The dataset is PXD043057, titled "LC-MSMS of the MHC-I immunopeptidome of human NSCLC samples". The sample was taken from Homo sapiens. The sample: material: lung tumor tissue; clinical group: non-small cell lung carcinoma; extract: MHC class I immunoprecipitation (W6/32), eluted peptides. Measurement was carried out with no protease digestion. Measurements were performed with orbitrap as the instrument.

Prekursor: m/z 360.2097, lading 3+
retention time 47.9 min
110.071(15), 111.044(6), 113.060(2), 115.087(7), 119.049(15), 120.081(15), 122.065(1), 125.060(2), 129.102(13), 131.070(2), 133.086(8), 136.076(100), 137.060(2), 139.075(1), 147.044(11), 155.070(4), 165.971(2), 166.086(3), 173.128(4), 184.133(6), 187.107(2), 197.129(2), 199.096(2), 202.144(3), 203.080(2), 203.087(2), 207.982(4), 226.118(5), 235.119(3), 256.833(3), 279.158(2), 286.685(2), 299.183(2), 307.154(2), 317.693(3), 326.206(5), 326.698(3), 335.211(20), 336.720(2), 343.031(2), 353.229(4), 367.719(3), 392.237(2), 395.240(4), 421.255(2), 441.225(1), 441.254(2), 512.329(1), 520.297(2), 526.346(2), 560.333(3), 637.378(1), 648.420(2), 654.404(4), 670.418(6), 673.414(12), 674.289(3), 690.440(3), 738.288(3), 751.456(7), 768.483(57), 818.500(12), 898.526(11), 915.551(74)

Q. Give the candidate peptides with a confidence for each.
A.
  YPQLRRVF | 99%

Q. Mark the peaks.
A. 166.086: y(1) +F, 421.255: y(3) +RV, 690.440: y(5) +LR, 818.500: y(6) +Q, 915.551: y(7) +P, 560.333: y(4)-NH3, 673.414: y(5)-NH3, 898.526: y(7)-NH3, 226.118: int(PQ), 120.081: imm(F), 136.076: imm(Y)